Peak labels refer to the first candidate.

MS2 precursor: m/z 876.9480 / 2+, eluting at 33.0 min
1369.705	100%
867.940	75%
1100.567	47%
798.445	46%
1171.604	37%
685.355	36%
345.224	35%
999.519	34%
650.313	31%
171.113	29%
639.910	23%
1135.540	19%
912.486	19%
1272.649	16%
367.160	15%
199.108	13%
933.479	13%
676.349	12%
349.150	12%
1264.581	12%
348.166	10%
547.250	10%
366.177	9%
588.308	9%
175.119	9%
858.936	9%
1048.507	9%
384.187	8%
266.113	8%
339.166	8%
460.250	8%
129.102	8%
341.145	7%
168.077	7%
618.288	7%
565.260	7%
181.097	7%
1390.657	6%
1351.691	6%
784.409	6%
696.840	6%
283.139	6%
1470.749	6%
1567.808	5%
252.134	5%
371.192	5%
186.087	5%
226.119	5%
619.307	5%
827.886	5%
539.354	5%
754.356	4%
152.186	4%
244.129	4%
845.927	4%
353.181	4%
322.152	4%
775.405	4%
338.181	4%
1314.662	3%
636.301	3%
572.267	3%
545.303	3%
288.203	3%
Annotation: 175.12 is y1 +R, 288.20 is y2 +L, 345.22 is y3 +G, 460.25 is y4 +D, 588.31 is y5 +Q, 798.45 is y7 +PI, 912.49 is y8 +N, 999.52 is y9 +S, 1100.57 is y10 +T, 1171.60 is y11 +A, 1272.65 is y12 +T, 1369.71 is y13 +P, 685.36 is y13++, 1470.75 is y14 +T, 1567.81 is y15 +P, 784.41 is y15++, 186.09 is b2 +QG, 283.14 is b3 +P, 384.19 is b4 +T, 1351.69 is y13-H2O, 676.35 is y13-H2O++, 775.41 is y15-H2O++, 168.08 is b2-H2O, 266.11 is b3-NH3, 366.18 is b4-H2O, 367.16 is b4-NH3, 565.26 is b6-NH3, 636.30 is b7-NH3, 1390.66 is b14-H2O, 867.94 is parent-H2O++, 171.11 is internal GL, 181.10 is internal PT-H2O, 199.11 is internal PT, 353.18 is internal GPTP, 371.19 is internal TPTA, 572.27 is internal PTATSN
Best hit: QGPTPTATSNPIQDGLR
How sure: confident
Elemental formula: C73H121N23O27 | Mass error: +0.7 ppm | Measured neutral mass: 1751.881 Da | Order not shown by the fragments: Q1-G2, P11-I12

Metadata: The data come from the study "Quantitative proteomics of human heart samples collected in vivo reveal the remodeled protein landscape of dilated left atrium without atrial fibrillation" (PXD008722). The origin of the sample is Homo sapiens. Conditions of this sample: material: right atrium biopsy; clinical group: mitral valve regurgitation; fraction: 6. The digestion used trypsin. The instrument was Q Exactive, and the fragmentation method was HCD.